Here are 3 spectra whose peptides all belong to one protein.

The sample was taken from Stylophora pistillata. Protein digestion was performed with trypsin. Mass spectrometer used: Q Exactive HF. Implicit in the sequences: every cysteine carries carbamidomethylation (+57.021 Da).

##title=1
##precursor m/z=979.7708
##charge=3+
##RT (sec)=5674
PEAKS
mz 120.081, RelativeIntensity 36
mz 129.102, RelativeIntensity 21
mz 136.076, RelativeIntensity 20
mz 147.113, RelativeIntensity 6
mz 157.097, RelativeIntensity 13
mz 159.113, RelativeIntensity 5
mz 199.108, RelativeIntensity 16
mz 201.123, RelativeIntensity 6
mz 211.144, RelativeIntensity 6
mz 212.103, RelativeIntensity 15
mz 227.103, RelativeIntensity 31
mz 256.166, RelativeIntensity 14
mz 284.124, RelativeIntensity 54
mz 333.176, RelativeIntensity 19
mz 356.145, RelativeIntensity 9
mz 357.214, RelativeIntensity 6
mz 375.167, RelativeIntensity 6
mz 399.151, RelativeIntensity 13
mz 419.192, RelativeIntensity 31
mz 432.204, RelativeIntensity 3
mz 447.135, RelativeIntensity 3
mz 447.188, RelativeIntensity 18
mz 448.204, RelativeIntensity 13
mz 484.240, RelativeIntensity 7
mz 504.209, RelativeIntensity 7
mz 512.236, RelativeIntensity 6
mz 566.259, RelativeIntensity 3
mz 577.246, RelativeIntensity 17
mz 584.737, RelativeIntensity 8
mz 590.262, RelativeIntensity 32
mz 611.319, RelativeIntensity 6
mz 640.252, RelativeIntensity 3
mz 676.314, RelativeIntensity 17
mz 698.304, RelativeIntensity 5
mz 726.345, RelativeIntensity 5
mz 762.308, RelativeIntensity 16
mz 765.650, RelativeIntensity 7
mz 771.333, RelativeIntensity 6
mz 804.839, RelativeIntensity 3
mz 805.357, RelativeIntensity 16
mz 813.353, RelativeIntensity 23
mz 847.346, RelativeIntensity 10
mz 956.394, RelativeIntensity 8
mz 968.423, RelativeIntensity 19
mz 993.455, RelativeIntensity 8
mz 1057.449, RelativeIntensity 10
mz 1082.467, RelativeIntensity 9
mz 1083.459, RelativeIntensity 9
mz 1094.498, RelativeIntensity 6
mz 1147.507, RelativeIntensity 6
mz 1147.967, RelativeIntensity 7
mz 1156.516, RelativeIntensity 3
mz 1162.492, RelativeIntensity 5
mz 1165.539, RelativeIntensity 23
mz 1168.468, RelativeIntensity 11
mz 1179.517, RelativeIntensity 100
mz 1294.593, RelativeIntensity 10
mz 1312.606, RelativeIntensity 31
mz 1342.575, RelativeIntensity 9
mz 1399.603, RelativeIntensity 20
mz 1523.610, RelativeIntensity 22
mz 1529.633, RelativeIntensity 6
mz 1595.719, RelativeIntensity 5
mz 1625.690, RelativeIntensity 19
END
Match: GVVTDDDKYTAFPEGYPNYEVEDGEK
Est. probability: 0.99
Peak assignments: 147.113 is y1 +K; 333.176 is y3 +GE; 448.204 is y4 +D; 577.246 is y5 +E; 676.314 is y6 +V; 805.357 is y7 +E; 968.423 is y8 +Y; 1082.467 is y9 +N; 1179.517 is y10 +P; 590.262 is y10++; 1342.575 is y11 +Y; 1399.603 is y12 +G; 1625.690 is y14 +PE; 813.353 is y14++; 157.097 is b2 +GV; 256.166 is b3 +V; 357.214 is b4 +T; 993.455 is b9; 1094.498 is b10 +T; 1165.539 is b11 +A; 1312.606 is b12 +F; 1595.719 is b15 +PEG; 1162.492 is y10-NH3; 804.839 is y14-NH3++; 1294.593 is b12-H2O; 129.102 is a2; 199.108 is internal PE-CO; 201.123 is internal VT; 212.103 is internal PN; 227.103 is internal PE; 284.124 is internal PEG; 375.167 is internal YPN; 447.135 is internal TDDD; 447.188 is internal PEGY; 504.209 is internal PNYE; 120.081 is imm F; 136.076 is imm Y

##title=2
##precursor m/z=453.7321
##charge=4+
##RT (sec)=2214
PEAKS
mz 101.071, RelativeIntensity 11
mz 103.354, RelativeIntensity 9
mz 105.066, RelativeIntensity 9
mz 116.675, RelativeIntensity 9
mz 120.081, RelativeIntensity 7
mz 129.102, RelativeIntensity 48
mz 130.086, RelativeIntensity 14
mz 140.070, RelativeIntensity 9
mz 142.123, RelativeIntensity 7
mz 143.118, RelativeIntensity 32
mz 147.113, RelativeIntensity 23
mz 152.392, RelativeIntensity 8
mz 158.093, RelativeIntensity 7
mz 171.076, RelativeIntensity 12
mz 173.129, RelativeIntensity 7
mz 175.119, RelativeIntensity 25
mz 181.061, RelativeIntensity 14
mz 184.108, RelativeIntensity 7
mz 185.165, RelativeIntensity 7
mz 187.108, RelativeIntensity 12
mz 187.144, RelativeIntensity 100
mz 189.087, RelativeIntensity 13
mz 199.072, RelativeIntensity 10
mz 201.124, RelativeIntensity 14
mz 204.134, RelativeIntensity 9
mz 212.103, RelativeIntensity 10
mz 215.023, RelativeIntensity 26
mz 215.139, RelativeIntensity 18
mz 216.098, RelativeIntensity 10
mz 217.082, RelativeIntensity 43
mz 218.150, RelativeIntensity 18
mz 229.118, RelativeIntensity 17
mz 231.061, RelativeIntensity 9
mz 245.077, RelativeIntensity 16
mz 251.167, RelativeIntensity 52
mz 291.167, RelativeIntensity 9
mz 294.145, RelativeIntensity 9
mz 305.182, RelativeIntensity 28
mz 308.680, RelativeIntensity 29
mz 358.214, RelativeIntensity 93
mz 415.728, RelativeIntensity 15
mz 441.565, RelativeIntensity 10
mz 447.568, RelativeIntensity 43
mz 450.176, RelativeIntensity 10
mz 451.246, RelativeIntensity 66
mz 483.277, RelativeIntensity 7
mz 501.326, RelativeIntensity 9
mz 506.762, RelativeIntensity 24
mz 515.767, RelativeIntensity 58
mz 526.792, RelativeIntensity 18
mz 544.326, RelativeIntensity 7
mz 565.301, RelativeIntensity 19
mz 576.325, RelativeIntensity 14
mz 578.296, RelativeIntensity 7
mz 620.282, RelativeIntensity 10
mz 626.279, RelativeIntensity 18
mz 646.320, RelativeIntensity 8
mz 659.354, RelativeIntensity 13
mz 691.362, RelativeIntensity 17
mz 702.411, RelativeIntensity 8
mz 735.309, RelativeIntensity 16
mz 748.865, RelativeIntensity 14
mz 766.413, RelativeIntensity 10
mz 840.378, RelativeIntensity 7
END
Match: TITDDDVSAKM[Oxidation]LSKSGK
Est. probability: 0.99
Peak assignments: 147.113 is y1 +K; 204.134 is y2 +G; 291.167 is y3 +S; 766.413 is y7; 483.277 is y9++ +AK; 526.792 is y10++ +S; 576.325 is y11++ +V; 748.865 is y14++ +DDD; 215.139 is b2 +TI; 129.102 is y1-H2O; 130.086 is y1-NH3; 187.108 is y2-NH3; 702.411 is y7-CH4SO; 544.326 is y11-CH4SO++; 187.144 is a2

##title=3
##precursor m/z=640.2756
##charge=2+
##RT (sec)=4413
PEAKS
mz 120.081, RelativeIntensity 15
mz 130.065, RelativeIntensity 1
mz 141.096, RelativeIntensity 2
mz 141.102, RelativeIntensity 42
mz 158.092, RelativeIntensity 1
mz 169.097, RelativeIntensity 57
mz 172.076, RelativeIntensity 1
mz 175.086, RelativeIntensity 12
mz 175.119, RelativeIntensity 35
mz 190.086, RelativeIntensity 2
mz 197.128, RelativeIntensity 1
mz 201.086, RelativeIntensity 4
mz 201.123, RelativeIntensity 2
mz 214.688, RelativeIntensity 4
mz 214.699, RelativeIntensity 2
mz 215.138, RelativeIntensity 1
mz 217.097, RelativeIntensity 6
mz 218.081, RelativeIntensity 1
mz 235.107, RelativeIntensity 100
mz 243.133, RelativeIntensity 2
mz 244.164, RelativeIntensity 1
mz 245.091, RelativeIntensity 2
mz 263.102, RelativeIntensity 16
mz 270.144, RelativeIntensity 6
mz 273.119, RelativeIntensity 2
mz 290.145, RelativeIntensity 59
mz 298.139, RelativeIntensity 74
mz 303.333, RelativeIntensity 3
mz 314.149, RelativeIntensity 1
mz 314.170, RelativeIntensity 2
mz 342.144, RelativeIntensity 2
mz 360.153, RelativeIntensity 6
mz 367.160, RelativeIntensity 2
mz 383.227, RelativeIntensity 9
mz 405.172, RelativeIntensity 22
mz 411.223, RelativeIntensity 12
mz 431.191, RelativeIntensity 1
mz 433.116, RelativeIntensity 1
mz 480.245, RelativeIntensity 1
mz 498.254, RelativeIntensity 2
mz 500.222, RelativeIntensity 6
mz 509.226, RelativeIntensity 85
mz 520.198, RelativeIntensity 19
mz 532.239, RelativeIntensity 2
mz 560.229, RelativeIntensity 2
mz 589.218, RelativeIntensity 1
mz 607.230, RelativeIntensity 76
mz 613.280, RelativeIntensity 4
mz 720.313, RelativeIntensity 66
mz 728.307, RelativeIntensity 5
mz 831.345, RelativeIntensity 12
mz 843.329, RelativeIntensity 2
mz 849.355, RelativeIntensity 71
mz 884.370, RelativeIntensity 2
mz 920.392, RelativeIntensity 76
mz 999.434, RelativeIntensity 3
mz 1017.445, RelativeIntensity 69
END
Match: DFPAEISDDDR
Est. probability: 0.99
Peak assignments: 175.119 is y1 +R; 290.145 is y2 +D; 405.172 is y3 +D; 520.198 is y4 +D; 607.230 is y5 +S; 720.313 is y6 +I; 849.355 is y7 +E; 920.392 is y8 +A; 1017.445 is y9 +P; 509.226 is y9++; 263.102 is b2 +DF; 360.153 is b3 +P; 431.191 is b4 +A; 560.229 is b5 +E; 158.092 is y1-NH3; 273.119 is y2-NH3; 589.218 is y5-H2O; 831.345 is y7-H2O; 999.434 is y9-H2O; 500.222 is y9-H2O++; 245.091 is b2-H2O; 342.144 is b3-H2O; 235.107 is a2; 532.239 is a5; 141.102 is internal PA-CO; 169.097 is internal PA; 201.086 is internal AE; 201.123 is internal IS; 215.138 is internal EI-CO; 243.133 is internal EI; 298.139 is internal PAE; 314.170 is internal AEI; 411.223 is internal PAEI; 433.116 is internal SDDD; 498.254 is internal PAEIS; 613.280 is internal PAEISD; 120.081 is imm F

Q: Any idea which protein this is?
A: Uncharacterized protein (AWC38_SpisGene4534, A0A2B4SQ90).

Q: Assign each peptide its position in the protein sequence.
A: TITDDDVSAKMLSKSGK (37-53), DFPAEISDDDR (228-238), GVVTDDDKYTAFPEGYPNYEVEDGEK (286-311).

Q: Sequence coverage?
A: A total of 54 of 363 residues (15%).